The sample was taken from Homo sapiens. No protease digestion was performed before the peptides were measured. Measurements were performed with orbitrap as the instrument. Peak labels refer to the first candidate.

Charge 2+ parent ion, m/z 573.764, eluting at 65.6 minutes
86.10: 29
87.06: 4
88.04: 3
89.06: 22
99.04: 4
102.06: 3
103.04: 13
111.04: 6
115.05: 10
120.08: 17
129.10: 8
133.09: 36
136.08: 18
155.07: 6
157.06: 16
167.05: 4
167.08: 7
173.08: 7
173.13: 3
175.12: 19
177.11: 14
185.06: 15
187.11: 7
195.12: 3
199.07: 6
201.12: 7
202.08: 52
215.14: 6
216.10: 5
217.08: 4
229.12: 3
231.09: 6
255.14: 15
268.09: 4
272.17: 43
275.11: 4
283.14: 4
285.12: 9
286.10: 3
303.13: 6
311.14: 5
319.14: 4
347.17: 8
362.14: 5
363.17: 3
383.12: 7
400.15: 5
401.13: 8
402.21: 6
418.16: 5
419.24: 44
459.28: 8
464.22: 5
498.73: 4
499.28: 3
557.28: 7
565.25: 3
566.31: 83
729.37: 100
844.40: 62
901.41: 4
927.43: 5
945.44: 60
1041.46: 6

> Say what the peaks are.
175.12 is y1 | 272.17 is y2 | 419.24 is y3 | 566.31 is y4 | 729.37 is y5 | 844.40 is y6 | 945.44 is y7 | 202.08 is b2 | 303.13 is b3 | 418.16 is b4 | 255.14 is y2-NH3 | 402.21 is y3-NH3 | 927.43 is y7-H2O | 464.22 is y7-H2O++ | 185.06 is b2-NH3 | 285.12 is b3-H2O | 286.10 is b3-NH3 | 400.15 is b4-H2O | 401.13 is b4-NH3 | 565.25 is p-NH3++ | 199.07 is internal TD-H2O | 216.10 is internal NT | 217.08 is internal TD | 283.14 is internal YF-CO | 311.14 is internal YF | 87.06 is imm. N | 88.04 is imm. D | 120.08 is imm. F | 136.08 is imm. Y

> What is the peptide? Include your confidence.
* SNTDYFFPR [0.99]

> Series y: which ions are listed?
y1, y2, y3, y4, y5, y6 and y7.